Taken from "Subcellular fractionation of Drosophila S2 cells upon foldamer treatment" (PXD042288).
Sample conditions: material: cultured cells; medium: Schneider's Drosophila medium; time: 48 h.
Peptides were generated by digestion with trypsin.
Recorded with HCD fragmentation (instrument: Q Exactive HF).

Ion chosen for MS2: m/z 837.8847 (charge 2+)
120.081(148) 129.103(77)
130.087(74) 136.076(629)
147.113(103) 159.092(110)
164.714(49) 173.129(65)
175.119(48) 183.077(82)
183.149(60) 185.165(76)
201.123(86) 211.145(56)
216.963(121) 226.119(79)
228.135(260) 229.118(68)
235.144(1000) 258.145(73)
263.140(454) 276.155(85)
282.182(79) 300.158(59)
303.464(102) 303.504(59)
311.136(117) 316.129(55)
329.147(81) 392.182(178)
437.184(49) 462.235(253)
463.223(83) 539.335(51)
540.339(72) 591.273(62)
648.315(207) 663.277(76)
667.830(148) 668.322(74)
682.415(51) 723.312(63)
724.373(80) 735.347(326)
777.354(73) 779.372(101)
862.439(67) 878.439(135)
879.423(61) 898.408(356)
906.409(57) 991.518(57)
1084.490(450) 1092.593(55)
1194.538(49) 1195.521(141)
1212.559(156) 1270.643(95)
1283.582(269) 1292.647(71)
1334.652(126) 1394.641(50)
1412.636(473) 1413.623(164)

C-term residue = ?
Lysine (K)

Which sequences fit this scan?
YVEAQWYSWWEK
Match probability: 99%

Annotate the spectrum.
| m/z | ion |
|---|---|
| 129.10 | y1-18 |
| 130.09 | y1-17 |
| 136.08 | imm(Y) |
| 147.11 | y1 |
| 159.09 | imm(W) |
| 201.12 | int. VE-28 |
| 229.12 | int. VE |
| 235.14 | a2 |
| 258.15 | y2-18 |
| 263.14 | b2 |
| 276.16 | y2 |
| 300.16 | int. VEA |
| 311.14 | int. EAQ-18 |
| 316.13 | int. WE |
| 329.15 | int. EAQ |
| 392.18 | b3 |
| 437.18 | int. WYS |
| 462.24 | y3 |
| 463.22 | b4 |
| 591.27 | b5 |
| 648.32 | y4 |
| 735.35 | y5 |
| 777.35 | b6 |
| 898.41 | y6 |
| 1084.49 | y7 |
| 1194.54 | y8-18 |
| 1195.52 | b9-18 |
| 1212.56 | y8 |
| 1283.58 | y9 |
| 1412.64 | y10 |